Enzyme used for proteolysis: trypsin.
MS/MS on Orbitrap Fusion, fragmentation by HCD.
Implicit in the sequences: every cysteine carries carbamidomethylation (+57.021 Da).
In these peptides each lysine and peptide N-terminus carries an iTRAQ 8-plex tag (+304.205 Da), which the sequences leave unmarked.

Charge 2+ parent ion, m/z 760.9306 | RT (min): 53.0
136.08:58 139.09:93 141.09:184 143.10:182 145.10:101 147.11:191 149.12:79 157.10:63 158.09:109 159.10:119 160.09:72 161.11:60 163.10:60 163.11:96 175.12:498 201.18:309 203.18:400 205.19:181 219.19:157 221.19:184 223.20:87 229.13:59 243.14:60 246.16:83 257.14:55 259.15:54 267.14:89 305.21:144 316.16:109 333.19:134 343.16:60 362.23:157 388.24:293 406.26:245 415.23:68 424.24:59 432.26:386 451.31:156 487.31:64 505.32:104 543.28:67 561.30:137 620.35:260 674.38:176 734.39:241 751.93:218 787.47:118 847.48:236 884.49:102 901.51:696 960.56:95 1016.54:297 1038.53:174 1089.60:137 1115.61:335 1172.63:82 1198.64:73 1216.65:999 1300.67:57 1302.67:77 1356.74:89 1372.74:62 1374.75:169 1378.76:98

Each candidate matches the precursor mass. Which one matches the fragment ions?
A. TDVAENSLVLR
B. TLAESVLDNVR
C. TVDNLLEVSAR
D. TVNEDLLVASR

Choice C (TVDNLLEVSAR). Tally of matched b and y ions: 5 for A, 3 for B, 17 for C and 8 for D.

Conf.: 0.99
What each peak is: 175.12 (y1), 246.16 (y2), 333.19 (y3), 432.26 (y4), 561.30 (y5), 674.38 (y6), 787.47 (y7), 901.51 (y8), 1016.54 (y9), 1115.61 (y10), 406.26 (b1), 505.32 (b2), 620.35 (b3), 734.39 (b4), 847.48 (b5), 960.56 (b6), 1089.60 (b7), 158.09 (y1-NH3), 229.13 (y2-NH3), 316.16 (y3-NH3), 415.23 (y4-NH3), 884.49 (y8-NH3), 487.31 (b2-H2O), 751.93 (p-H2O++), 243.14 (LE internal), 343.16 (DNL internal)